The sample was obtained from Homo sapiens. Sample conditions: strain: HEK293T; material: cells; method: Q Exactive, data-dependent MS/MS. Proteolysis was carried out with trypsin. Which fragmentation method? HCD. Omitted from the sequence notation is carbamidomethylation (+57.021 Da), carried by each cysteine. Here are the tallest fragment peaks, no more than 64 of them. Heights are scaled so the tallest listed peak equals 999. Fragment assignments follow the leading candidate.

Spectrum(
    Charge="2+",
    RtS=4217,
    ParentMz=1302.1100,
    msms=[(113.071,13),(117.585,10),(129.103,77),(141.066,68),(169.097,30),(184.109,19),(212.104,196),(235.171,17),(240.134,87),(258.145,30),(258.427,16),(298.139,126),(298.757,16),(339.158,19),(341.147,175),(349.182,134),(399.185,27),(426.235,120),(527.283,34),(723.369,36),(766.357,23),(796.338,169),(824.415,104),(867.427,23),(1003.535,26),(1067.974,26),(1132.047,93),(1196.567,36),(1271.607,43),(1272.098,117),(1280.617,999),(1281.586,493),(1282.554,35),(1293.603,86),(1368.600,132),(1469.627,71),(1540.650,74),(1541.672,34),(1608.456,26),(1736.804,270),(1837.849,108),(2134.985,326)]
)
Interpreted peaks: 349.182 y(3) +SSR; 796.338 y(8); 1368.600 y(14); 1469.627 y(15) +T; 1540.650 y(16) +A; 1736.804 y(18) +PV; 1837.849 y(19) +T; 2134.985 y(22) +PAE; 1067.974 y(22)^2+; 1132.047 y(23)^2+ +K; 1196.567 y(24)^2+ +E; 141.066 b(1) +[Carbamyl]-P; 212.104 b(2) +A; 341.147 b(3) +E; 867.427 b(8); 113.071 a(1); 184.109 a(2); 1293.603 precursor-NH3^2+; 169.097 int. PA; 240.134 int. EK-H2O; 258.145 int. EK; 298.139 int. PAE; 426.235 int. AEKP
Candidate sequences:
  [Carbamyl]-PAEKPAETPVATSPTATDSTSGDSSR [90%]
Modifications: carbamylation on the N-terminus | Theoretical neutral mass: 2602.1994 Da | Precursor error: +2.3 ppm | Share of listed intensity explained: 53% | Cleavages seen: 11 of 25 | Neutral mass: 2602.205 Da | Residues whose order the peaks leave open: P5-E7, P9-V10, S13-D18, S19-D23, S24-R26